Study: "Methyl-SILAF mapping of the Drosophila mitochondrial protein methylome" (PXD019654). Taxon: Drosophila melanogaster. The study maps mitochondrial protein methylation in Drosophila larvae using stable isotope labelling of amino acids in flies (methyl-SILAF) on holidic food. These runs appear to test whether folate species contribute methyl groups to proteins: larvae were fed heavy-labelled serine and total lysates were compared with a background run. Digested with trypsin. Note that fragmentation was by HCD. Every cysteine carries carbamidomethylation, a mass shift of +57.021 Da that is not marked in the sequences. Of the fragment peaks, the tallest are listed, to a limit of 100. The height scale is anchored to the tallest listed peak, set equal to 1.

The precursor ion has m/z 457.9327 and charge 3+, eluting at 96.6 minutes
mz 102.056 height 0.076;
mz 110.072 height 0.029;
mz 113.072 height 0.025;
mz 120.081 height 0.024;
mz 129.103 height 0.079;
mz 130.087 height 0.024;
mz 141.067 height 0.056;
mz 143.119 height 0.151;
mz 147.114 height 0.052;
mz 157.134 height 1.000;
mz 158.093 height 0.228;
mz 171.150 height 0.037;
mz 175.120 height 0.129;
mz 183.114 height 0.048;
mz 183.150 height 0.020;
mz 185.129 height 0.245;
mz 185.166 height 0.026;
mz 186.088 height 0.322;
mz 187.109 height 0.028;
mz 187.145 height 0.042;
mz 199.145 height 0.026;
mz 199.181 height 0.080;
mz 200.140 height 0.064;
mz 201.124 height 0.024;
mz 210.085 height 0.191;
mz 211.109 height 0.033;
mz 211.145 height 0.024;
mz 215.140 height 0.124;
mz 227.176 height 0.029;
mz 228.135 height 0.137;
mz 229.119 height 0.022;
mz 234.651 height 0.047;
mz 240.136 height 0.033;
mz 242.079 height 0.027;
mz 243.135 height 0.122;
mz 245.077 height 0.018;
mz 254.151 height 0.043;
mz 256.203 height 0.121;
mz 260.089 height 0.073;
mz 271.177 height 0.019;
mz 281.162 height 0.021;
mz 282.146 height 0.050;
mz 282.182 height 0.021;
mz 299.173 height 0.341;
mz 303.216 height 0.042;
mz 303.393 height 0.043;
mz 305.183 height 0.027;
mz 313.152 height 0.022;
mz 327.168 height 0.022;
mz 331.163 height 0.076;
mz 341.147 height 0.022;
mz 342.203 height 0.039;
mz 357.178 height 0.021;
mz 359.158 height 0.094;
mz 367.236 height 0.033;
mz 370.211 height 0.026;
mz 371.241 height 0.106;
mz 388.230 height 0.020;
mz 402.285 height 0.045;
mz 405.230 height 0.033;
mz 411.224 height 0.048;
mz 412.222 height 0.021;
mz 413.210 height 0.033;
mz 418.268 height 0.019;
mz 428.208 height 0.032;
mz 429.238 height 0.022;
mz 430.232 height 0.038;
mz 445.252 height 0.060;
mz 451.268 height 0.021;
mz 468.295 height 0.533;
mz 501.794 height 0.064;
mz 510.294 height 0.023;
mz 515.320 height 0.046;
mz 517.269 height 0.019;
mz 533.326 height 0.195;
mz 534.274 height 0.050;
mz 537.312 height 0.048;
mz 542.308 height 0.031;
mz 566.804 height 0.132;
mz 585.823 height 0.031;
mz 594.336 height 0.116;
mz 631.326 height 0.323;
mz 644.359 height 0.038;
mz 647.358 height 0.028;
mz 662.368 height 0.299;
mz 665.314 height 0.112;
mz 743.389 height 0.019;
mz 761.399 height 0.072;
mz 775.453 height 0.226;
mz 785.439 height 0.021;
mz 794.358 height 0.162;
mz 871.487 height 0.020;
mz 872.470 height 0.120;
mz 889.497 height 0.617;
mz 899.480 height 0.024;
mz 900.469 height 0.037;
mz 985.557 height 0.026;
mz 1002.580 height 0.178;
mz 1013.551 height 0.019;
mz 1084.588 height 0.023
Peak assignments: 147.114 (y1) | 303.216 (y2) | 402.285 (y3) | 533.326 (y4) | 662.368 (y5) | 775.453 (y6) | 388.230 (y6(2+)) | 889.497 (y7) | 445.252 (y7(2+)) | 1002.580 (y8) | 501.794 (y8(2+)) | 537.312 (y9(2+)) | 594.336 (y10(2+)) | 185.129 (b2) | 299.173 (b3) | 370.211 (b4) | 129.103 (y1-18) | 130.087 (y1-17) | 644.359 (y5-18) | 871.487 (y7-18) | 872.470 (y7-17) | 985.557 (y8-17) | 585.823 (y10-17(2+)) | 281.162 (b3-18) | 282.146 (b3-17) | 157.134 (a2) | 271.177 (a3) | 158.093 (internal-NA-28) | 186.088 (internal-NA) | 200.140 (internal-LN-28) | 215.140 (internal-LE-28) | 228.135 (internal-LN) | 243.135 (internal-LE) | 357.178 (internal-NLE) | 102.056 (Imm-E)
Peptide call: ALNAINLEMVRK [very strong, 99%]
Modifications: none | Formula: C59H106N18O17S | Intensity explained: 57% | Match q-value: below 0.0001 | Source protein: 3-hydroxyisobutyryl-CoA hydrolase, mitochondrial (Hibch, Q86BP1) | Species: Drosophila melanogaster | Neutral mass: 1370.776 Da | Order not shown by the fragments: A1-L2